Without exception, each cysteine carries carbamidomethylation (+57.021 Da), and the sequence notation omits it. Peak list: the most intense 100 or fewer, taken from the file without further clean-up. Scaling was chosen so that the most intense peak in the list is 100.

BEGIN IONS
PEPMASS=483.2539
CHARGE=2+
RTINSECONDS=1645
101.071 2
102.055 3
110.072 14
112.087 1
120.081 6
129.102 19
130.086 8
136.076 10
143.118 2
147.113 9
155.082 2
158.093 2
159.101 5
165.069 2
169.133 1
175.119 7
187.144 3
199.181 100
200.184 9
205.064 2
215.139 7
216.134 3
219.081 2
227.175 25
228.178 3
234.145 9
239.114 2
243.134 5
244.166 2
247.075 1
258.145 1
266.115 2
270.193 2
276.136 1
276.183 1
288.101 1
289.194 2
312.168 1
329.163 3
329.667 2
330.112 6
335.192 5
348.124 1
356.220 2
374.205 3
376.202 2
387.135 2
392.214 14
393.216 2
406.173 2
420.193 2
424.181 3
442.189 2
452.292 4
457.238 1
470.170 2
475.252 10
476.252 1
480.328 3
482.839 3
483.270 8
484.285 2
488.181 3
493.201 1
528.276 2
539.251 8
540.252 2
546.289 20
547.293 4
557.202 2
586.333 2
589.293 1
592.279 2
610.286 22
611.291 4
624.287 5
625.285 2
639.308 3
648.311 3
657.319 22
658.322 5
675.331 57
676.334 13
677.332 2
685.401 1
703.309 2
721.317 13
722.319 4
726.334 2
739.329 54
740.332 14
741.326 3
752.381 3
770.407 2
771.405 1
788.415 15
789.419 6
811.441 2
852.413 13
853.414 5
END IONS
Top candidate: LLEAM(+15.99)GTSK [very strong, 99%]
Chemical formula: C40H72N10O15S; Calculated mass: 964.4899 Da; Intensity explained: 74%; Bonds covered: 8 of 8; From protein: Protein FAM32A (FAM32A, Q9Y421); Position in protein: 37-45; Taxon: Homo sapiens; Neutral mass: 964.493 Da
Annotation:
ion	m/z
immonium E	102.06
y1-H2O	129.10
y1-NH3	130.09
y1	147.11
a2	199.18
a2+i	200.18
int(M(+15.99)G)	205.06
int(LE-CO)	215.14
y2-H2O	216.13
int(AM(+15.99))	219.08
b2	227.18
b2+i	228.18
y2	234.15
int(LE)	243.13
int(EAM(+15.99)-H2O)	330.11
y3	335.19
int(EAM(+15.99))	348.12
b3	356.22
y4-H2O	374.21
y4	392.21
y4+i	393.22
y5-CH4SO	475.25
y5-CH4SO+i	476.25
y5	539.25
y5+i	540.25
y6-CH4SO	546.29
y6-CH4SO+i	547.29
y6-H2O	592.28
y6	610.29
y6+i	611.29
y7-CH4SO	675.33
y7-CH4SO+i	676.33
y7-CH4SO+2i	677.33
y7-H2O	721.32
y7-H2O+i	722.32
y7	739.33
y7+i	740.33
y8-CH4SO	788.42
y8-CH4SO+i	789.42
y8	852.41
y8+i	853.41

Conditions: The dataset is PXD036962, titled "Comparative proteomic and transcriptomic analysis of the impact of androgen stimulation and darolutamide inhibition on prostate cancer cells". The sample comes from Homo sapiens. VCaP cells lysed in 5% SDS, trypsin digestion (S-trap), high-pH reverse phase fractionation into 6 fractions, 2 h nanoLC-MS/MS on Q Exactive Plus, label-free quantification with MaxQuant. The sample: strain: VCaP; material: prostate cancer cell line. Cleavage enzyme: trypsin. Note that the data were acquired on Q Exactive Plus with HCD fragmentation.